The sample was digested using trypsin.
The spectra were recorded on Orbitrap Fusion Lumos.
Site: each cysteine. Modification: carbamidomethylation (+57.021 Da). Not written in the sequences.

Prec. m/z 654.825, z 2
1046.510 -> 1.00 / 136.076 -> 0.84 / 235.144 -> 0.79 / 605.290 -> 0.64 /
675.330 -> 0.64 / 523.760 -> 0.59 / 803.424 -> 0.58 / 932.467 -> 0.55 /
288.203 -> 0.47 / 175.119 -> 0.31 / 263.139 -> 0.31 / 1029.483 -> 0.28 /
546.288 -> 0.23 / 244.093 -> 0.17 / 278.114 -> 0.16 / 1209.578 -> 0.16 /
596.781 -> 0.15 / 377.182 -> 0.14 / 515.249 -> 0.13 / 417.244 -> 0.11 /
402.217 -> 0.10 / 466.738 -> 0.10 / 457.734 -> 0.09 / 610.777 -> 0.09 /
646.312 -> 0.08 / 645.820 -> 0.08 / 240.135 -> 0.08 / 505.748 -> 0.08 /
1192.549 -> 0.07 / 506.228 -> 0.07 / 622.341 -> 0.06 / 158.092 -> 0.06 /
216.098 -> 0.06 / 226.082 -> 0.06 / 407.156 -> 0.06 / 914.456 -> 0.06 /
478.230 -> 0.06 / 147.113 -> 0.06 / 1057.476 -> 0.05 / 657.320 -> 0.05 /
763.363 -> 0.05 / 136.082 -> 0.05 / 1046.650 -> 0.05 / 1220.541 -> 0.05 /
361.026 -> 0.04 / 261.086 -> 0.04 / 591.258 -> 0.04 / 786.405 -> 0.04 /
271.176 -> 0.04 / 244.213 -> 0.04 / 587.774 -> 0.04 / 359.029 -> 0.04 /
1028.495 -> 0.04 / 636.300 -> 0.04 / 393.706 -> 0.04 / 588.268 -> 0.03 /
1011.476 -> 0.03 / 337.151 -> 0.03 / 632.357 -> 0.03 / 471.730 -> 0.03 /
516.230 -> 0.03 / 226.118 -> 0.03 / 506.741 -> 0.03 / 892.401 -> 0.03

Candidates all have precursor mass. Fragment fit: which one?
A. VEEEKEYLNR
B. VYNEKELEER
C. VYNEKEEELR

Candidate C. Matches (b and y ions) = 3 for A, 15 for B and 18 for C.

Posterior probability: 0.99
Marked peaks: 175.119 -> y1, 288.203 -> y2, 417.244 -> y3, 546.288 -> y4, 675.330 -> y5, 803.424 -> y6, 402.217 -> y6^2+, 932.467 -> y7, 466.738 -> y7^2+, 1046.510 -> y8, 523.760 -> y8^2+, 1209.578 -> y9, 605.290 -> y9^2+, 263.139 -> b2, 377.182 -> b3, 506.228 -> b4, 763.363 -> b6, 892.401 -> b7, 158.092 -> y1-NH3, 271.176 -> y2-NH3, 657.320 -> y5-H2O, 786.405 -> y6-NH3, 393.706 -> y6-NH3^2+, 914.456 -> y7-H2O, 457.734 -> y7-H2O^2+, 1028.495 -> y8-H2O, 1029.483 -> y8-NH3, 515.249 -> y8-NH3^2+, 1192.549 -> y9-NH3, 596.781 -> y9-NH3^2+, 235.144 -> a2, 478.230 -> a4, 645.820 -> prec-H2O^2+, 646.312 -> prec-NH3^2+, 216.098 -> int NE-CO, 226.082 -> int NE-H2O, 244.093 -> int NE, 278.114 -> int YN, 407.156 -> int YNE, 516.230 -> int EKEE, 136.076 -> Y immonium